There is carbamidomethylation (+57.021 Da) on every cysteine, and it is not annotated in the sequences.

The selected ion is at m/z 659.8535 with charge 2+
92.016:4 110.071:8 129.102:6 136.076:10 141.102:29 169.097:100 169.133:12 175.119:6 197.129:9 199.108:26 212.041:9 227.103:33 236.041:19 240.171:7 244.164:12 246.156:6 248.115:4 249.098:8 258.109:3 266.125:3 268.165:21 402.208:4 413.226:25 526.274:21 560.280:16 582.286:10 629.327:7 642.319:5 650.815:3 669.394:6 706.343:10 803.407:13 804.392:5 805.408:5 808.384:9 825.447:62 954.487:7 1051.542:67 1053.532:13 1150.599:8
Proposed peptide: APVPEPVQEQPK
Confidence: high, 99%
Mass error: -0.3 ppm
Cleavages seen: 6 of 11
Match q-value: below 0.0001
Source protein: Ras GTPase-activating protein-binding protein gtbp-1 (gtbp-1, Q21351)
Organism: Caenorhabditis elegans
Order not fixed by the main ion series: A1-P2, P6-V7, Q8-Q10, P11-K12
Fragment ions:
129.10 → y1-H2O
141.10 → a2
169.10 → b2
169.13 → internal PV-CO
197.13 → internal PV
199.11 → internal PE-CO
227.10 → internal PE
240.17 → a3
244.16 → y2
258.11 → internal QE
268.17 → b3
413.23 → y7++
526.27 → y9++
582.29 → internal PVQEQ
629.33 → y5
825.45 → y7
954.49 → y8
1051.54 → y9
1150.60 → y10

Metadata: Material from Caenorhabditis elegans was analysed. Recorded for this sample: material: whole animals, neuronal proteins labelled by TurboID; genotype: pan-neuronal pkc-1(A160E) gain of function; pan-neuronal TurboID; time: young adult; extract: streptavidin-enriched proteins, total peptides. The peptides come from proteins digested with trypsin. The mass spectrometer used was Q Exactive HF, with HCD as the fragmentation method.